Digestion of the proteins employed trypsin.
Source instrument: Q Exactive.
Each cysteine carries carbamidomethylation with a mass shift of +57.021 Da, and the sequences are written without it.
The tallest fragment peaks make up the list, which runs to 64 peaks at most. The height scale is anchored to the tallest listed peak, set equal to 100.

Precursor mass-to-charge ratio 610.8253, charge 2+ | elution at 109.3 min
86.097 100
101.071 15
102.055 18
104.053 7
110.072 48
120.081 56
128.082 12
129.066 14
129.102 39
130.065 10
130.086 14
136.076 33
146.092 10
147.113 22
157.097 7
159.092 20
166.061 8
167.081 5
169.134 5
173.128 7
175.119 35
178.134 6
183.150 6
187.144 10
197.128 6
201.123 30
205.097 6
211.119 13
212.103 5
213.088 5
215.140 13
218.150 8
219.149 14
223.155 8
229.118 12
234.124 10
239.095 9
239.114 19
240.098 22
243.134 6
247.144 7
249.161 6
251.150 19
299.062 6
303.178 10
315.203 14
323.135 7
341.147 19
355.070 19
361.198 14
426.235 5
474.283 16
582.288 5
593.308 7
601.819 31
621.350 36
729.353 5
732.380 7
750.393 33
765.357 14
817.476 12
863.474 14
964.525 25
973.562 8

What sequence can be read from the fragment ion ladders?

The precursor ion (m/z 610.8253, charge 2+) has a neutral mass of 1219.636 Da.

y ladder from the C-terminus, baseline water + proton = 19.018:
y1 175.119: +156.101 = R
y2 361.198: +186.079 = W
y3 474.283: +113.085 = L/I
y4 621.350: +147.067 = F
y5 750.393: +129.043 = E
y6 863.474: +113.081 = L/I
y7 964.525: +101.051 = T
MH+ - last y ion: 256.12 = a gap consistent with Q + Q

What the steps support is {256.12}TLEFLWR; they leave the rest open. Each L may be isoleucine.

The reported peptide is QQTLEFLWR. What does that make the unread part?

- QQ: calculated 256.117, observed 256.12
The peptide's calculated mass is 1219.635 Da.

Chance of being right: 99%
Annotated peaks:
Imm-L/I	86.10
Imm-F	120.08
y4	621.35
y1	175.12
y5	750.39
prec-H2O++	601.82
y7	964.53
b2-NH3	240.10
Imm-W	159.09
b2-H2O	239.11
b3-NH3	341.15
Imm-E	102.06
y3	474.28
a1	101.07
y6	863.47
y2	361.20
int(TL)	215.14
int(TL-CO)	187.14
y5-H2O	732.38
int(LE)	243.13
int(TL-H2O)	197.13
b5-H2O	582.29
b6-H2O	729.35